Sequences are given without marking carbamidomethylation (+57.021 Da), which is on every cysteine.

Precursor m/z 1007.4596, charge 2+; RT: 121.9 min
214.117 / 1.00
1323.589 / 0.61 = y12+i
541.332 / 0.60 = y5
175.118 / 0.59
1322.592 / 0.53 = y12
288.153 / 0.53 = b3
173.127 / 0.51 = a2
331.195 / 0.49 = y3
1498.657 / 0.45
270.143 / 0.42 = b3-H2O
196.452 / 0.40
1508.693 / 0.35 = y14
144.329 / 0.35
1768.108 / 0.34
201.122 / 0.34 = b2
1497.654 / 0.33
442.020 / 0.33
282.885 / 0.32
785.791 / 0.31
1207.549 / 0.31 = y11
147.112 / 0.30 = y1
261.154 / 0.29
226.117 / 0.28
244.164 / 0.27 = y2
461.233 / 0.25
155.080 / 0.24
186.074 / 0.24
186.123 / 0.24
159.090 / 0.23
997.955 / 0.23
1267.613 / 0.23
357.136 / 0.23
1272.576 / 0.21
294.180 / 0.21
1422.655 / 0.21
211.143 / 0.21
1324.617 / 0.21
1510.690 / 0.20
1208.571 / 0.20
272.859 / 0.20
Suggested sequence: SLSMSSVDGDEMFSPISPK (0.99)
Formula: C85H136N20O32S2; Theoretical neutral mass: 2012.9071 Da; Precursor error: -1.2 ppm; Intensity explained: 38%; Bond coverage: 9 of 18; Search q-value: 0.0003; Source protein: Non-muscle caldesmon-like (lsp1a, A0A671U8L8); Protein's organism: Sparus aurata; Neutral mass: 2012.905 Da; Stretches of unproven order: S1-L2, M4-S5, S6-V7, G9-S14, P15-I16

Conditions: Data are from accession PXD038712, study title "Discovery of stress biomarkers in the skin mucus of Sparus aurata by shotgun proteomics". The sample originates from Sparus aurata. Sample details: material: skin mucus; treatment: hypoxia. The protein sample was treated with trypsin for digestion. The instrument in this experiment was Q Exactive.